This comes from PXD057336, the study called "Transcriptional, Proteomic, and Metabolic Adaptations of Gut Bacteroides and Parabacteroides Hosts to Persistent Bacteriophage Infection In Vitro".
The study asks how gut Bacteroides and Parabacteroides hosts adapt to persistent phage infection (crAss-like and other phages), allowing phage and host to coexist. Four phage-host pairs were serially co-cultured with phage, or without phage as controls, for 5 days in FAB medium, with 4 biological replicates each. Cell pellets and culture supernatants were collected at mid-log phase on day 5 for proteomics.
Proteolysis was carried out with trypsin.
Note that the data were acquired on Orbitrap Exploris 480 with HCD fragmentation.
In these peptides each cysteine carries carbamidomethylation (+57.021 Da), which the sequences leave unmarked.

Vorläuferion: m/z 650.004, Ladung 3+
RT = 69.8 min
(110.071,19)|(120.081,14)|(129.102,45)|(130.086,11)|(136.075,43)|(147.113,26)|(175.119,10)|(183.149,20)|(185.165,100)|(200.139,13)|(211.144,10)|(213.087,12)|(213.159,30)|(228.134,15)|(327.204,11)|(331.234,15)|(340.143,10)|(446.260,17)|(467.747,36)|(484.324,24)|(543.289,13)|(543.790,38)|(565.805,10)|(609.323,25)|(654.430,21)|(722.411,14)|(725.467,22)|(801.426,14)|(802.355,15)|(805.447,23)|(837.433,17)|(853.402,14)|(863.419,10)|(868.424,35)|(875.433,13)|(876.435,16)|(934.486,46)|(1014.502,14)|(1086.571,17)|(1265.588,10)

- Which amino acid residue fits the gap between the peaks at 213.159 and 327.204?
  Peak-to-peak difference 114.045; matches asparagine (N), residue mass 114.043.

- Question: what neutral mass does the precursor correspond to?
  M = (m/z − 1.00728) × 3 = 1946.990 Da.

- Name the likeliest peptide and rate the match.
  VINLDKDSEPDIYN[Deamidated]AIK
Match confidence: secure, 99%

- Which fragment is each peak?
  y1-H2O 129.102, y1-NH3 130.086, immonium Y 136.075, y1 147.113, a2 185.165, int(IN-CO) 200.139, int(PD) 213.087, b2 213.159, int(IN) 228.134, b3 327.204, y3 331.234, y4 446.260, y8 2+ 467.747, y5 609.323, y6 722.411, y7 837.433, y15 2+ 868.424, y8 934.486, b9 1014.502, y11 1265.588

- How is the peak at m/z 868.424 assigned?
  The annotation at m/z 868.424 is y15 2+, which stands for the last 15 residues (NLDKDSEPDIYNAIK), charge 2+.

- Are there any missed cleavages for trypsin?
  The number of missed sites is 1: after K6.

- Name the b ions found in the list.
  b2, b3 and b9.

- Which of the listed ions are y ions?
  y1, y3, y4, y5, y6, y7, y8, y11 and y15.